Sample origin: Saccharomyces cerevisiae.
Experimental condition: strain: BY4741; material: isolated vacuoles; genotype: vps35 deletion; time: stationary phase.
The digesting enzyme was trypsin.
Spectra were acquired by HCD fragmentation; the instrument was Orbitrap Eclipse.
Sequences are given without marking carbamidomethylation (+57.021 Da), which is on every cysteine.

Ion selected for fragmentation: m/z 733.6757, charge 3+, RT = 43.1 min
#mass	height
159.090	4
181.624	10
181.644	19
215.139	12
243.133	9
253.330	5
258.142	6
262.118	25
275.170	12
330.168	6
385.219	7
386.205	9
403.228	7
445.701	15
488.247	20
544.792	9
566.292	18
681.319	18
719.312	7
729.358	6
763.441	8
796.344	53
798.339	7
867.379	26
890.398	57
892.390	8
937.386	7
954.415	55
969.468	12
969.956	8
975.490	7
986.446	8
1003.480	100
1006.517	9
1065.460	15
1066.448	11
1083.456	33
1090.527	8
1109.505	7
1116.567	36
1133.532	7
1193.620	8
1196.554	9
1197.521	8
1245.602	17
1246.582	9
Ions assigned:
y2 +QK 275.170
y3 +Q 403.228
y4 +Y 566.292
y5 +D 681.319
y6 +D 796.344
y7 +A 867.379
y8 +S 954.415
y9 +E 1083.456
b2 +FN 262.118
b7 890.398
b7++ 445.701
b8 +I 1003.480
b9 +L 1116.567
b10 +E 1245.602
y2-NH3 258.142
y3-H2O 385.219
y3-NH3 386.205
y8-NH3 937.386
b8-NH3 986.446
a8 975.490
internal IE-CO 215.139
internal IE 243.133
internal LES 330.168
Top hit: FNIERDDILESADDYQQK
Probability correct: 99%
Modifications: none; Elemental formula: C94H143N25O36; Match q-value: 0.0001; Measured neutral mass: 2198.005 Da